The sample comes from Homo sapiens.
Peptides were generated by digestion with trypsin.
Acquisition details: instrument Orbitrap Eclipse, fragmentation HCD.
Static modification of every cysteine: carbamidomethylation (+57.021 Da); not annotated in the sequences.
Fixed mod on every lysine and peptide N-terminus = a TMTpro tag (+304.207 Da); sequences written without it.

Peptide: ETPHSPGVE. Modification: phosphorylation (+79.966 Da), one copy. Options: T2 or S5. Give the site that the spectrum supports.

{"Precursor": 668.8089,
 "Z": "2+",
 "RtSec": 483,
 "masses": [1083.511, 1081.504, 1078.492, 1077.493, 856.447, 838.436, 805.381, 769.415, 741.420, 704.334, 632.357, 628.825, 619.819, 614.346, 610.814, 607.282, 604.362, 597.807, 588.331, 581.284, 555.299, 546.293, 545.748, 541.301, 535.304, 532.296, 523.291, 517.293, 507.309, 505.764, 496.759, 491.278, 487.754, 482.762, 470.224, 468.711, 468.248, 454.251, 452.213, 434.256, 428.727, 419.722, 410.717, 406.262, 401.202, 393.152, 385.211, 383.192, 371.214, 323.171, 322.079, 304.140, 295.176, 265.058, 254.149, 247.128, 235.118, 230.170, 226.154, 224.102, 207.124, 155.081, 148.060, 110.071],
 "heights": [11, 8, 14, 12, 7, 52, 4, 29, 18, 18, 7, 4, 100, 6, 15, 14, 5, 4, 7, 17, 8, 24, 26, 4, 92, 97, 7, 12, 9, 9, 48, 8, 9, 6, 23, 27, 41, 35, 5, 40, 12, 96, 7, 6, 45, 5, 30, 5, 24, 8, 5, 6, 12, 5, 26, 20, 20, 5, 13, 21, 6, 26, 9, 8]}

The site of modification is S5; the peptide is ETPHS[Phospho]PGVE. S5 accounts for b4++ at 385.211, b2 at 535.304 and b4 at 769.415, which T2 cannot do.

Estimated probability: 0.99
Assigned peaks:
110.071 → immonium H
148.060 → y1
155.081 → internal PG
207.124 → internal PH-CO
235.118 → internal PH
247.128 → y2
254.149 → internal PGV
265.058 → internal S[Phospho]P
322.079 → internal S[Phospho]PG
383.192 → y4-H2O
385.211 → b4++
401.202 → y4
406.262 → a1
419.722 → b5-H3PO4++
434.256 → b1
468.248 → b6-H3PO4++
468.711 → b5++
470.224 → y5-H3PO4
496.759 → b7-H3PO4++
507.309 → a2
517.293 → b2-H2O
535.304 → b2
545.748 → b7++
546.293 → b8-H3PO4++
604.362 → a3
607.282 → y6-H3PO4
614.346 → b3-H2O
619.819 → precursor-H3PO4++
632.357 → b3
704.334 → y7-H3PO4
741.420 → a4
769.415 → b4
805.381 → y8-H3PO4
838.436 → b5-H3PO4